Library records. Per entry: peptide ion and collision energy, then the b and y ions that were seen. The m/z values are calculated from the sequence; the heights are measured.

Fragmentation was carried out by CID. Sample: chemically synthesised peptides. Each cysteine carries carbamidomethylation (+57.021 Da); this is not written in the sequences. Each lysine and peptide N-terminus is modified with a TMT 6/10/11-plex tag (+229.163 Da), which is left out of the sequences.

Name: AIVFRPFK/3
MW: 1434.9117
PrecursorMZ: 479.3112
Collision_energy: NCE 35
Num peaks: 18
188.642 3 y1++
262.176 1 y2++
301.207 5 b1
310.702 16 y3++
376.276 29 y1
388.753 3 y4++
408.768 100 b5++
414.291 17 b2
457.295 2 b6++
462.287 2 y5++
511.821 9 y6++
513.360 38 b3
523.344 13 y2
530.829 6 b7++
568.363 18 y7++
620.397 92 y3
660.428 14 b4
816.529 1 b5

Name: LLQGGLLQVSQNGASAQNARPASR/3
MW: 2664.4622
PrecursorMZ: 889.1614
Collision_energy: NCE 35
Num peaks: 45
329.193 1 y6++
343.254 16 b1
386.215 4 y7++
430.241 24 y4
450.244 3 y8++
456.338 13 b2
485.762 3 y9++
529.279 4 y10++
564.797 10 y11++
584.397 18 b3
586.342 8 y5
593.308 9 y12++
641.418 6 b4
650.329 6 y13++
657.379 8 y6
698.440 15 b5
714.359 6 y14++
757.875 9 y15++
771.422 3 y7
807.409 6 y16++
811.524 35 b6
871.438 25 y17++
924.608 18 b7
927.980 15 y18++
970.518 4 y9
984.522 4 y19++
1013.033 10 y20++
1041.544 47 y21++
1052.667 16 b8
1057.550 5 y10
1105.573 41 y22++
1118.622 33 b20++
1128.587 4 y11
1151.735 16 b9
1162.115 100 y23++
1167.148 1 b21++
1185.608 4 y12
1202.667 5 b22++
1238.767 6 b10
1246.183 30 b23++
1299.651 3 y13
1366.826 3 b11
1480.869 6 b12
1514.742 3 y15
1608.927 3 b14

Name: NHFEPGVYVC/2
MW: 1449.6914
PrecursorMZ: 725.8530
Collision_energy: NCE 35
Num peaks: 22
278.117 3 y2
344.213 2 b1
427.722 3 b5++
441.180 6 y3
456.232 3 b6++
481.272 4 b2
505.766 34 b7++
540.249 1 y4
554.250 2 y9++
587.298 100 b8++
597.270 2 y5
628.340 11 b3
636.832 75 b9++
694.323 70 y6
757.383 61 b4
823.365 3 y7
854.436 1 b5
911.457 2 b6
970.434 2 y8
1010.526 31 b7
1173.589 10 b8
1272.657 7 b9

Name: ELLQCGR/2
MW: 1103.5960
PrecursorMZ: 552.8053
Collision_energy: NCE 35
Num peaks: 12
175.119 9 y1
232.140 7 y2
359.213 68 b1
392.171 17 y3
472.297 81 b2
520.230 32 y4
585.381 100 b3
633.314 47 y5
713.440 95 b4
746.398 88 y6
873.470 29 b5
930.492 29 b6

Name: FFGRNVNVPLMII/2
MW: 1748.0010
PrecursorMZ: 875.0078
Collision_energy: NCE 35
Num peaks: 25
376.226 2 y3
377.239 38 b1
524.307 2 b2
532.796 10 b7++
581.328 2 b3
582.330 17 b8++
586.363 8 y5
613.358 2 y11++
630.856 11 b9++
685.432 4 y6
686.892 70 y12++
687.398 79 b10++
737.430 3 b4
752.918 100 b11++
799.475 2 y7
809.460 58 b12++
851.473 6 b5
950.541 2 b6
1012.586 1 y9
1064.584 6 b7
1163.652 33 b8
1225.708 2 y11
1372.777 2 y12
1373.789 4 b10
1504.830 3 b11

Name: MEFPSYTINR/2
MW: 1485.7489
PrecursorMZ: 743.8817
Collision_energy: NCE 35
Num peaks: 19
289.162 3 y2
361.211 26 b1
377.198 3 y6++
402.246 5 y3
490.253 100 b2
499.259 5 y8++
503.294 5 y4
637.322 74 b3
666.357 13 y5
734.374 72 b4
753.389 5 y6
821.406 21 b5
850.442 95 y7
984.470 18 b6
997.510 90 y8
1085.517 26 b7
1126.553 41 y9
1198.602 15 b8
1312.645 41 b9

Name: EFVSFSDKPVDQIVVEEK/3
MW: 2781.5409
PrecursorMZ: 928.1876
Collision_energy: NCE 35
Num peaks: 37
317.684 2 y3++
359.213 9 b1
376.276 14 y1
416.753 1 y5++
505.318 11 y2
506.281 12 b2
537.324 2 y7++
594.837 1 y8++
605.350 6 b3
634.361 12 y3
644.372 1 y9++
692.382 8 b4
699.887 20 b8++
733.429 19 y4
748.414 14 b9++
797.948 8 b10++
832.498 23 y5
839.450 9 b5
855.461 100 b11++
871.527 78 y11++
919.490 17 b12++
945.582 5 y6
972.556 2 y13++
976.032 20 b13++
1025.567 16 b14++
1041.509 43 b7
1046.091 4 y14++
1073.640 18 y7
1075.101 20 b15++
1089.607 10 y15++
1139.141 4 y16++
1139.622 11 b16++
1188.667 3 y8
1204.144 10 b17++
1212.675 6 y17++
1384.788 9 y10
1398.767 4 b8

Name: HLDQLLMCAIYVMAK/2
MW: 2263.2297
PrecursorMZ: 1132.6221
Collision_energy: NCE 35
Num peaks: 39
367.229 5 b1
376.276 48 y1
447.313 26 y2
480.313 5 b2
540.807 5 b7++
578.353 48 y3
595.340 100 b3
620.823 10 b8++
656.341 14 b9++
658.342 2 y9++
677.422 14 y4
712.883 7 b10++
714.884 5 y10++
723.399 31 b4
794.415 2 b11++
835.456 5 y12++
836.483 40 b5
840.485 45 y5
843.949 10 b12++
909.469 2 b13++
944.988 7 b14++
949.567 43 b6
953.569 21 y6
1024.606 36 y7
1080.607 52 b7
1184.637 43 y8
1240.638 17 b8
1311.675 29 b9
1315.677 45 y9
1424.759 48 b10
1428.761 45 y10
1541.845 19 y11
1587.823 26 b11
1669.904 64 y12
1686.891 43 b12
1784.931 14 y13
1817.931 14 b13
1888.969 21 b14
1898.015 17 y14

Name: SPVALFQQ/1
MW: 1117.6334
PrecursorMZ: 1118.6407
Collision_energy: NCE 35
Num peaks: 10
317.202 3 b1
422.203 2 y3
513.323 22 b3
535.287 2 y4
584.361 46 b4
606.325 3 y5
697.445 77 b5
802.446 36 y7
844.513 84 b6
972.572 100 b7